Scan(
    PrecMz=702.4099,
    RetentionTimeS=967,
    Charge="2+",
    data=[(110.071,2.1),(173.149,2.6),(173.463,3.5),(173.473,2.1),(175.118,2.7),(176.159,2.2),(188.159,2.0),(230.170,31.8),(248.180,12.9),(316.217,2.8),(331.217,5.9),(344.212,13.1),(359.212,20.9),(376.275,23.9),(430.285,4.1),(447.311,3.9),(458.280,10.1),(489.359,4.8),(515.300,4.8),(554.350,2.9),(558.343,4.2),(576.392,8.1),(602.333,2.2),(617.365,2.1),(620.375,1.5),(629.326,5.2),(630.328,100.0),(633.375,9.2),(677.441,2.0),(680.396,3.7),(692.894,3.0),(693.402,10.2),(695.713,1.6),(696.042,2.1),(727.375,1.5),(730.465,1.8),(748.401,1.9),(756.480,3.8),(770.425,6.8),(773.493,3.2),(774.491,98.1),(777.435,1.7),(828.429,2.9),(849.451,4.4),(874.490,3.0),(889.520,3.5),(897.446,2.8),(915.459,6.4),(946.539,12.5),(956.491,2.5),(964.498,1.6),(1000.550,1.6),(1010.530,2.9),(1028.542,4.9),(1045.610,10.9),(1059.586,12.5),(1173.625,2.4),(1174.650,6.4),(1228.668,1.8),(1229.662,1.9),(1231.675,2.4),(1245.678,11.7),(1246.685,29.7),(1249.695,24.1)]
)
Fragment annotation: 376.275 = y1 +K[TMT6plex] | 489.359 = y2 +I | 576.392 = y3 +S | 677.441 = y4 +T | 774.491 = y5 +P | 889.520 = y6 +D | 946.539 = y7 +G | 1045.610 = y8 +V | 359.212 = b1 +[TMT6plex]-E | 458.280 = b2 +V | 515.300 = b3 +G | 630.328 = b4 +D | 727.375 = b5 +P | 828.429 = b6 +T | 915.459 = b7 +S | 1028.542 = b8 +I | 756.480 = y5-H2O | 897.446 = b7-H2O | 1010.530 = b8-H2O | 331.217 = a1 | 430.285 = a2 | 602.333 = a4 | 1000.550 = a8 | 693.402 = parent-H2O++ | 230.170 = intact tag
Best candidate: [TMT6plex]-EVGDPTSIK[TMT6plex]
Match confidence: high, 99%
Chemical formula: C56[13C]8H108N12[15N]2O20 | Calculated mass: 1402.8073 Da | Mass error: -1.5 ppm | Share of listed intensity explained: 65% | Cleavages seen: 8 of 8 | Protein match: Guanine nucleotide-binding protein subunit gamma (CTHT_0069370, G0SHB0) | Protein positions: 109-117 | Species: Chaetomium thermophilum | Neutral mass: 1402.805 Da

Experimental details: The analysed material came from Thermochaetoides thermophila. Recorded for this sample: strain: CGMCC 3.17990; material: mycelium; medium: CCM medium; time: 3 days growth; temperature: 30, 50 and 55 °C mixed in one TMT set; fraction: 12. Cleavage enzyme: trypsin. Fragmentation was carried out by HCD, with Q Exactive Plus as the instrument.